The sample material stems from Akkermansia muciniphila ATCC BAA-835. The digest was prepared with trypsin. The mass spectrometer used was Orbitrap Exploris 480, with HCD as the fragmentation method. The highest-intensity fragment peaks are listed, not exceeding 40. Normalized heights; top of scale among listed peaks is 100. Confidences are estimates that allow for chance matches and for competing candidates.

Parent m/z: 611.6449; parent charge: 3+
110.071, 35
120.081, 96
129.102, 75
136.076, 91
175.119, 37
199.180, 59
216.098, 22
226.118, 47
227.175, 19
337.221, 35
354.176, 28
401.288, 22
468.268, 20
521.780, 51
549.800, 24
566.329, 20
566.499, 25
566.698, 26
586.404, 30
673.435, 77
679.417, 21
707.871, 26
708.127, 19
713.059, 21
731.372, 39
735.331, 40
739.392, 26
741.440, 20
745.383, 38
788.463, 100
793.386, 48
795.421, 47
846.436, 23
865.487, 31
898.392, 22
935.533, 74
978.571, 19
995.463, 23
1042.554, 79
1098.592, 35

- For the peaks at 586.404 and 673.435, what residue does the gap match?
  A difference of 87.031 is observed; it matches serine (S), residue mass 87.032.

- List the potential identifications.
  - NEKDTFYFDSGKLLR [near certain, 99%]

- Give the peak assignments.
  788.46 [y7] | 120.08 [immonium F] | 136.08 [immonium Y] | 673.44 [y6] | 935.53 [y8] | 199.18 [int LL-CO] | 795.42 [y13 2+] | 735.33 [b6] | 731.37 [y12 2+] | 175.12 [y1] | 337.22 [y6 2+] | 1098.59 [y9] | 586.40 [y5] | 354.18 [b3-H2O] | 549.80 [y9 2+] | 401.29 [y3] | 216.10 [a2] | 898.39 [b7] | 468.27 [y8 2+] | 227.18 [int LL]